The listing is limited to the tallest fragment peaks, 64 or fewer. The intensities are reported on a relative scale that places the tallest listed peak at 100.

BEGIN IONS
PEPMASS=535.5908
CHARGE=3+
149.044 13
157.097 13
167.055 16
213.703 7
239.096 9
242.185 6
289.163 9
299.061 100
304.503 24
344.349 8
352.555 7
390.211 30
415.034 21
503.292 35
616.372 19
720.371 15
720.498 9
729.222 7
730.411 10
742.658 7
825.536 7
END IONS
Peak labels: 390.211: y4, 503.292: y5
What it could be:
* (+42.01)-M(+15.99)AEPASVAAESLAGSR	60%
Neutral mass: 1603.751 Da

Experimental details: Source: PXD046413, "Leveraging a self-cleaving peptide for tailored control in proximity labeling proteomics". The analysed material came from Homo sapiens. Sample details: material: cells; extract: streptavidin pull-down of biotinylated proteins. Proteolysis was carried out with trypsin. MS instrument: Q Exactive HF. The software merged each recognised isotope cluster into one peak at charge 1.